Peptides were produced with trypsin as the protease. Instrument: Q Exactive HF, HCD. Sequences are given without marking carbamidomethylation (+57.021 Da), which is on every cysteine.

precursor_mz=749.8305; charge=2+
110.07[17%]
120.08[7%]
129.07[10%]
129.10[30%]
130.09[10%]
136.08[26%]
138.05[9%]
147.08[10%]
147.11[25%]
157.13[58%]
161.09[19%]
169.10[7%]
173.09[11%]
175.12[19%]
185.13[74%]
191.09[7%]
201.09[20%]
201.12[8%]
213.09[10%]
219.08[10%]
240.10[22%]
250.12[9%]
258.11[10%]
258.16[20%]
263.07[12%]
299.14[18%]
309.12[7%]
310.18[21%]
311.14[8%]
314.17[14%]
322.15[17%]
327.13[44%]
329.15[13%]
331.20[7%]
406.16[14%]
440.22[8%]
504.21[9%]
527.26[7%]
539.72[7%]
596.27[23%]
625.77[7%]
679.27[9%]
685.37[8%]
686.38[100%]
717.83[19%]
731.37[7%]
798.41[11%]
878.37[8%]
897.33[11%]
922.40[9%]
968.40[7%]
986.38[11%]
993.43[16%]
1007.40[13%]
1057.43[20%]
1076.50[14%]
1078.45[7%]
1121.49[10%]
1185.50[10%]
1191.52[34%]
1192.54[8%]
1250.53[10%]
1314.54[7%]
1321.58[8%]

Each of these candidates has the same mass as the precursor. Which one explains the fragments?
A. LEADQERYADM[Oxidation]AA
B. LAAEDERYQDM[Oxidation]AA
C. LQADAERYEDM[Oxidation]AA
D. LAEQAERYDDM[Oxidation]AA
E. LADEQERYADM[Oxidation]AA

D, i.e. LAEQAERYDDM[Oxidation]AA. Count the b and y ions that match: 6 for A, 6 for B, 4 for C, 10 for D and 6 for E.

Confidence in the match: 99%
Peak identities: 185.13 = b2 | 157.13 = a2 | 1191.52 = b10 | 136.08 = imm Y | 596.27 = b10++ | 1057.43 = y9 | 161.09 = y2 | 717.83 = precursor-CH4SO++ | 993.43 = y9-CH4SO | 314.17 = b3 | 1076.50 = b9 | 329.15 = internal AEQ | 986.38 = y8 | 798.41 = b7 | 1250.53 = y11-CH4SO | 1121.49 = y10-CH4SO | 311.14 = internal AEQ-H2O | 1314.54 = y11